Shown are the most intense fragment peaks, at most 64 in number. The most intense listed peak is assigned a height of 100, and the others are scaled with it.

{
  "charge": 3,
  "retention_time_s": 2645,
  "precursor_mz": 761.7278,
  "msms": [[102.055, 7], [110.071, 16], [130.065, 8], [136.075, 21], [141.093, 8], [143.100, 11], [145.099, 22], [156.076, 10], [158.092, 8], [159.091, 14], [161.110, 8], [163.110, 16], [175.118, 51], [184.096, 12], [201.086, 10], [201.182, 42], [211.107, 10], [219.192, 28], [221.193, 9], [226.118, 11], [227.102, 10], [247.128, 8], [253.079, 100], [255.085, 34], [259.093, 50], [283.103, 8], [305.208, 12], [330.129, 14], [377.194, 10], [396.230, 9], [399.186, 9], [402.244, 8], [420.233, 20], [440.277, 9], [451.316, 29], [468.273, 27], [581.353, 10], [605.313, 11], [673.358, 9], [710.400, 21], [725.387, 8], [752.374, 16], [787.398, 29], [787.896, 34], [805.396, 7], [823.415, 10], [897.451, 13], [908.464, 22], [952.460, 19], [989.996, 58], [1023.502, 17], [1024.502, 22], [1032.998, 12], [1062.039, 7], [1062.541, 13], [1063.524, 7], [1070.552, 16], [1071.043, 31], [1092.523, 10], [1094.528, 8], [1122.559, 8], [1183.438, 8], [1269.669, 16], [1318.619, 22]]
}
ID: (itraq8)-YLEVRPETWNSNIAMR
Match confidence: very strong, 99%
PTMs: an iTRAQ 8-plex tag on the N-terminus
Monoisotopic mass: 2282.1784 Da
Intensity explained: 28%
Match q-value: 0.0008
Source protein: Putative hemocytin (C7M84_019118, A0A3R7P7D5)
Position in protein: 1802-1817
Protein's organism: Penaeus vannamei
Stretches of unproven order: V4-R5, P6-E7, T8-W9, N10-N12, A14-M15
Explained peaks: 175.118 -> y1; 787.896 -> y13²⁺ isotope; 787.398 -> y13²⁺; 468.273 -> b1; 1318.619 -> y11; 908.464 -> y15²⁺; 136.075 -> immonium Y; 710.400 -> b3; 159.091 -> immonium W; 897.451 -> b12²⁺; 377.194 -> y3; 1092.523 -> y9; 581.353 -> b2; 440.277 -> a1; 158.092 -> y1-NH3; 805.396 -> y7; 102.055 -> immonium E

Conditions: The specimen is from Penaeus vannamei. The digest was prepared with trypsin. Analysis was carried out on Q Exactive HF.